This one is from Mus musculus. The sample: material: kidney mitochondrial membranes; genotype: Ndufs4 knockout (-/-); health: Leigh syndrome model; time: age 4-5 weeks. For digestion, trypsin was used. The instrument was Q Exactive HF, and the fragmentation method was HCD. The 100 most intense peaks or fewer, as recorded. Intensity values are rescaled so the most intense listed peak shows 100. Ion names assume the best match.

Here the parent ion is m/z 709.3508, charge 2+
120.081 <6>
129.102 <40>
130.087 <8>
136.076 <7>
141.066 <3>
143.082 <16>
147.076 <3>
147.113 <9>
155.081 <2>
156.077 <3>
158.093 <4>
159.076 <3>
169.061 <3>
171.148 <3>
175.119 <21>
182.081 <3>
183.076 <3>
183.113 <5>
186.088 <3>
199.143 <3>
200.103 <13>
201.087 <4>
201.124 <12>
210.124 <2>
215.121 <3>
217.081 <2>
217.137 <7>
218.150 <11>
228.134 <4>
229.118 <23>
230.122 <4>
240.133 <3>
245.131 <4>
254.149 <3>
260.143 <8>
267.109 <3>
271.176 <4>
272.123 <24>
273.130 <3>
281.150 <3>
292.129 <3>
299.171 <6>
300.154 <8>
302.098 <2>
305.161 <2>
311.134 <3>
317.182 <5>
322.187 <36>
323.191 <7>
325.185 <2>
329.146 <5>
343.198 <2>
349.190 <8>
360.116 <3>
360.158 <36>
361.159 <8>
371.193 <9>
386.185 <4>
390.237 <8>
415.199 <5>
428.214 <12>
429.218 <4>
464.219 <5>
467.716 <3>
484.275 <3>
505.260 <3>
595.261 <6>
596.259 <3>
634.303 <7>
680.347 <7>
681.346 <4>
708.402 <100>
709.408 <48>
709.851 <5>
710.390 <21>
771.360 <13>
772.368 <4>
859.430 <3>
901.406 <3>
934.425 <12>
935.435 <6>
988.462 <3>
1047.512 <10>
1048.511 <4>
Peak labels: y1 +K = 147.113; y4 +GSV = 390.237; y5 +D = 505.260; y6 +E = 634.303; y7 +H = 771.360; y7 2+ = 386.185; y8 +Y = 934.425; y8 2+ = 467.716; y9 +L = 1047.512; b2 +AA = 143.082; b3 +E = 272.123; b4 +V = 371.193; b5 +L = 484.275; y1-H2O = 129.102; y1-NH3 = 130.087; a4 = 343.198; internal AEV = 300.154; internal EDG = 302.098; Y immonium = 136.076; b3 isotope = 273.130; y7 isotope = 772.368; y8 isotope = 935.435; y9 isotope = 1048.511
Leading candidate: AAEVLYHEDGSVK - 99%
Mods: none | Monoisotopic mass: 1416.6885 Da | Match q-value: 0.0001 | Protein's organism: Mus musculus | Measured neutral mass: 1416.687 Da | Residues whose order the peaks leave open: G10-V12